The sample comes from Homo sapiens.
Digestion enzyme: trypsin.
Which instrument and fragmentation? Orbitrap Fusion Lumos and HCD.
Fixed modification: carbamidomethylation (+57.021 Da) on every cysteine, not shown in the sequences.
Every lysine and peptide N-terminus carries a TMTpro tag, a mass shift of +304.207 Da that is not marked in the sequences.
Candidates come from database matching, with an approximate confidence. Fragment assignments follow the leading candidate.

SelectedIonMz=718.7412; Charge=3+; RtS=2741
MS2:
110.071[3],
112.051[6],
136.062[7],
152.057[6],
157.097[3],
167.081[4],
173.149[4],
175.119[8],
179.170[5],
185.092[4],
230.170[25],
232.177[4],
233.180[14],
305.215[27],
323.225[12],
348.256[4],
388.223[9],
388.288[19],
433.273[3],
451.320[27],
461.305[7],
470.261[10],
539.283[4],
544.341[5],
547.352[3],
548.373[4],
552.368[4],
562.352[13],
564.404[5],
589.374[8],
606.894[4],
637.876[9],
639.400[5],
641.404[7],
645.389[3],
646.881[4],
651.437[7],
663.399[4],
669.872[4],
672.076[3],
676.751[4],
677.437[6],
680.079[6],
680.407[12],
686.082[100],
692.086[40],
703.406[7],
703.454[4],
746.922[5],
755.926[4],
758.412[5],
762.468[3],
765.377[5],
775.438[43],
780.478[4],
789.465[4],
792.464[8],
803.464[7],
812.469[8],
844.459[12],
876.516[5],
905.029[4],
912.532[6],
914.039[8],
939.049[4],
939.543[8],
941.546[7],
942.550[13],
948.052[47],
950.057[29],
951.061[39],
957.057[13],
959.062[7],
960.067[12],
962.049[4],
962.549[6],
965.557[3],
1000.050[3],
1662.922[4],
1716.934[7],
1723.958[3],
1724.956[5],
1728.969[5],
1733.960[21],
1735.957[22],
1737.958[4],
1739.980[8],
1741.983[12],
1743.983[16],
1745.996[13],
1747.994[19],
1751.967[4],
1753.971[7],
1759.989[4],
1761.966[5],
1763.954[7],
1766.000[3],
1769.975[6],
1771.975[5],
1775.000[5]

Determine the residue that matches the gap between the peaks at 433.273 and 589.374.
They sit 156.101 apart, and that matches arginine (R) (residue mass 156.101).

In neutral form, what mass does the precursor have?
Mass (neutral) 2153.202 Da, computed as (m/z − 1.00728) × 3.

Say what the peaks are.
mz,ion
451.320,y1+ +K
564.404,y2+ +L
651.437,y3+ +S
780.478,y4+ +E
606.894,y5++ +K
433.273,b1+ +Q
589.374,b2+ +R
775.438,b4+ +AD
388.223,b4++
762.468,y4-H2O+
641.404,y6-H3PO4++
758.412,b4-NH3+
844.459,b5-H3PO4+
703.406,b7-H3PO4++
746.922,b8-H3PO4++
803.464,b9-H3PO4++
686.082,parent-H3PO4+++
305.215,whole tag

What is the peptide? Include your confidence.
1. QRADS[+79.9663]KESLK, 0.99

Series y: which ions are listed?
y1, y2, y3, y4 and y5.

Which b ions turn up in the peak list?
b1, b2 and b4.

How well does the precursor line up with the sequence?
The calculated m/z comes out at 718.7415, for an error of -0.4 ppm.